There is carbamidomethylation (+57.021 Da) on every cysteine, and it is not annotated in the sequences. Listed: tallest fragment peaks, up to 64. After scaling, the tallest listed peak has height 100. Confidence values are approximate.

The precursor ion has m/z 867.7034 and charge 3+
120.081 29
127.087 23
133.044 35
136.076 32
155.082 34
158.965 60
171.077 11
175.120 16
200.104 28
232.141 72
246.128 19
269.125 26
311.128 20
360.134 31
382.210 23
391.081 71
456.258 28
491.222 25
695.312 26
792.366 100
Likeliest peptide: AQCIYTGGSSYTCSCLPGFSGDGR - probable, 90%
Formula: C107H161N31O39S3 | Precursor mass error: +5.9 ppm | Intensity explained: 64% | Cleavages seen: 7 of 23 | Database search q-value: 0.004 | Protein: Nidogen-1 (NID1, F6XH19) | Location: 794-817 | Neutral mass: 2600.088 Da | Order not shown by the fragments: A1-Q2, I4-L16, G18-F19, S20-D22
Fragment annotation:
120.081 29 imm F
127.087 23 int. PG-CO
133.044 35 imm C(cam)
136.076 32 imm Y
155.082 34 int. PG
158.965 60 unknown
171.077 11 unknown
175.120 16 y1
200.104 28 b2
232.141 72 y2
246.128 19 unknown
269.125 26 unknown
311.128 20 unknown
360.134 31 b3
382.210 23 unknown
391.081 71 unknown
456.258 28 unknown
491.222 25 y5
695.312 26 y7
792.366 100 y8

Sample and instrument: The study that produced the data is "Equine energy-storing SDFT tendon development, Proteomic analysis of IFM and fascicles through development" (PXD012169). Sample source (organism): Equus caballus. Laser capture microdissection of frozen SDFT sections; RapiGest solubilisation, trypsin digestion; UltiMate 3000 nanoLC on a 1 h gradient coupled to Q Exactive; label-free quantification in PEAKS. The sample: material: superficial digital flexor tendon interfascicular matrix; time: 0 days (not weight-bearing). The proteins were cleaved with trypsin. Tandem mass spectra were obtained on Q Exactive.